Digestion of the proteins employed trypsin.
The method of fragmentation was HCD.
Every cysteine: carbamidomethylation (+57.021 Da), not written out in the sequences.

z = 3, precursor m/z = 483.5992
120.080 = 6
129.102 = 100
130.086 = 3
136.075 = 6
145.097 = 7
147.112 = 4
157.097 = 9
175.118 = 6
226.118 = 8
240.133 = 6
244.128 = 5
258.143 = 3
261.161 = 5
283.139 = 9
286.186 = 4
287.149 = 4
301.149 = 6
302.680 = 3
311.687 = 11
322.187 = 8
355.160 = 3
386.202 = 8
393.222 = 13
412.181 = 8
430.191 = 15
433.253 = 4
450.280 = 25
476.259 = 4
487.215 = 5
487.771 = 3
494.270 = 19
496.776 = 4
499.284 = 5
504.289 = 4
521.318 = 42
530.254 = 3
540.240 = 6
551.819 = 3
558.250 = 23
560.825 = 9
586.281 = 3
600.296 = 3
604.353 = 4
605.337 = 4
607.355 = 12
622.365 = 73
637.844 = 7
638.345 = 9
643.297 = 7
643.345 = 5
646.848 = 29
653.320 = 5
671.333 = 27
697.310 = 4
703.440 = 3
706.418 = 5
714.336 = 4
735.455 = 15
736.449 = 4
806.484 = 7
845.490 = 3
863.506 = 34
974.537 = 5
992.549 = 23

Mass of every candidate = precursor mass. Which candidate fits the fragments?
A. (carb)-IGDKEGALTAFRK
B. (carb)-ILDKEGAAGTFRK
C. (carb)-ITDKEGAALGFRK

Candidate A: (carb)-IGDKEGALTAFRK.

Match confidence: 0.99
Fragment assignments: y1 +K at 147.112, y3 +FR at 450.280, y4 +A at 521.318, y4++ at 261.161, y5 +T at 622.365, y5++ at 311.687, y6 +L at 735.455, y7 +A at 806.484, y8 +G at 863.506, y9 +E at 992.549, y9++ at 496.776, y10++ +K at 560.825, y12++ +GD at 646.848, b1 +(carb)-I at 157.097, b5 at 586.281, b6 +G at 643.297, b7 +A at 714.336, y1-NH3 at 130.086, y2-NH3 at 286.186, y3-NH3 at 433.253, y4-NH3 at 504.289, y5-H2O at 604.353, y5-NH3 at 605.337, y5-H2O++ at 302.680, y8-H2O at 845.490, y9-H2O at 974.537, y9-H2O++ at 487.771, y10-H2O++ at 551.819, y12-H2O++ at 637.844, b7-NH3 at 697.310, a1 at 129.102, a3 at 301.149, int(KE-H2O) at 240.133, int(DK) at 244.128, int(KE) at 258.143, int(KEGA) at 386.202, int(GDKE) at 430.191, int(TAFR) at 476.259, Imm-F at 120.080, y12-H2O++ isotope at 638.345